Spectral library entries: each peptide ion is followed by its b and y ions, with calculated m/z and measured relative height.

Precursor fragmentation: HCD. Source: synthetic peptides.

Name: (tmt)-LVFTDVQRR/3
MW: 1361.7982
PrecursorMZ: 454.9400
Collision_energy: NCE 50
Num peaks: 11
166.114 1 y2++
175.119 69 y1+
279.677 12 y4++
331.220 2 y2+
337.191 1 y5++
343.254 100 b1+
442.323 45 b2+
459.279 2 y3+
558.347 2 y4+
589.391 7 b3+
805.466 3 b5+

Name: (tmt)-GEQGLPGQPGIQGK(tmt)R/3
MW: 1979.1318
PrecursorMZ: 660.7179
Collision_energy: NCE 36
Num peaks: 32
175.119 13 y1+
287.192 6 b1+
295.203 2 y3++
359.232 3 y4++
415.774 2 y5++
416.234 18 b2+
492.811 48 y7++
544.293 13 b3+
556.841 3 y8++
585.351 3 y9++
589.398 5 y3+
601.314 53 b4+
633.878 69 y10++
690.420 6 y11++
714.398 100 b5+
717.457 8 y4+
718.930 15 y12++
782.960 10 y13++
811.451 2 b6+
830.541 3 y5+
847.481 3 y14++
868.473 16 b7+
887.562 6 y6+
903.517 21 b14++
984.615 55 y7+
996.531 31 b8+
1150.605 3 b10+
1169.695 6 y9+
1263.689 2 b11+
1266.748 42 y10+
1391.748 2 b12+
1436.854 3 y12+

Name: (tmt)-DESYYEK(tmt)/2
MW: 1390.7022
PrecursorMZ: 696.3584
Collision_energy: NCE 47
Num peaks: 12
345.197 100 b1+
376.276 32 y1+
474.240 19 b2+
505.318 15 y2+
561.272 18 b3+
668.382 11 y3+
724.335 11 b4+
831.445 3 y4+
887.398 4 b5+
918.477 3 y5+
1016.441 2 b6+
1047.520 6 y6+

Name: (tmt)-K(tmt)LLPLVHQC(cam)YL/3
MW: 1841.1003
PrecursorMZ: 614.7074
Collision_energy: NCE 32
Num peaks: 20
132.102 1 y1+
294.218 6 b1++
295.165 8 y2+
350.760 14 b2++
407.302 49 b3++
455.196 7 y3+
455.828 5 b4++
512.370 56 b5++
561.904 100 b6++
583.254 1 y4+
587.428 2 b1+
630.434 35 b7++
694.463 10 b8++
700.512 2 b2+
720.313 6 y5+
774.478 2 b9++
813.596 8 b3+
1023.733 6 b5+
1029.519 5 y8+
1122.802 13 b6+

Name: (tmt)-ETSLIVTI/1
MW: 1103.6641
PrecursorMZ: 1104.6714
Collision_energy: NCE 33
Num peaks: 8
233.150 1 y2+
359.213 15 b1+
460.260 13 b2+
547.292 39 b3+
660.377 88 b4+
773.461 100 b5+
872.529 55 b6+
973.577 16 b7+

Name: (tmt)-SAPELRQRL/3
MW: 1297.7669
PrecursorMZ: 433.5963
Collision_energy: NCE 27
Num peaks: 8
286.685 16 y4++
317.202 1 b1+
343.227 100 y5++
388.239 16 b2+
416.262 3 y3+
442.264 3 b6++
506.293 1 b7++
614.335 38 b4+

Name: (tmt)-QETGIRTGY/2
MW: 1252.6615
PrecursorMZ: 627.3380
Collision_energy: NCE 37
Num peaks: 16
182.081 31 y1+
239.103 24 y2+
340.150 9 y3+
358.229 32 b1+
457.766 45 b6++
487.271 42 b2+
496.251 9 y4+
508.290 6 b7++
536.801 22 b8++
588.319 24 b3+
609.336 5 y5+
645.341 100 b4+
666.357 19 y6+
758.425 56 b5+
767.405 59 y7+
896.447 44 y8+

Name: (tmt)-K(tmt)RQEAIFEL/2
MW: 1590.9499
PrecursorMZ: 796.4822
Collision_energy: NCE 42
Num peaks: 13
132.102 7 y1+
408.213 2 y3+
500.819 100 b4++
536.337 72 b5++
587.428 9 b1+
592.879 38 b6++
666.414 20 b7++
730.935 24 b8++
743.529 4 b2+
1000.630 14 b4+
1005.536 5 y8+
1071.667 6 b5+
1184.752 4 b6+

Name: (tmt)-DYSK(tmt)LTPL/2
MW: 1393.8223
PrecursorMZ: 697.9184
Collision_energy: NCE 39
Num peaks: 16
132.102 1 y1+
229.155 100 y2+
330.202 9 y3+
345.197 92 b1+
476.779 89 b4++
508.260 28 b2+
533.321 85 b5++
583.845 82 b6++
595.292 24 b3+
632.371 3 b7++
800.544 3 y5+
887.576 3 y6+
952.550 9 b4+
1050.640 5 y7+
1065.635 5 b5+
1166.682 4 b6+

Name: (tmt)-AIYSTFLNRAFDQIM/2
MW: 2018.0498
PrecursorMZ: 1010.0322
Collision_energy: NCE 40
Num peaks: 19
150.058 3 y1+
263.142 3 y2+
301.207 100 b1+
414.291 48 b2+
577.355 19 b3+
648.369 7 b9++
664.387 14 b4+
683.888 2 b10++
757.422 6 b11++
765.434 24 b5+
814.935 30 b12++
878.965 6 b13++
880.435 5 y7+
912.503 19 b6+
994.477 2 y8+
1025.587 8 b7+
1139.630 3 b8+
1355.678 3 y11+
1442.710 3 y12+

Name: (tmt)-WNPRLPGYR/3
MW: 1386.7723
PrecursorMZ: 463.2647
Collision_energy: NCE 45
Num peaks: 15
175.119 96 y1+
246.632 7 y4++
338.182 3 y2+
392.227 33 b4++
395.204 24 y3+
416.250 53 b1+
429.751 10 y7++
486.772 7 y8++
492.257 100 y4+
525.806 8 b7++
530.292 89 b2+
605.341 31 y5+
607.338 5 b8++
627.345 8 b3+
783.446 3 b4+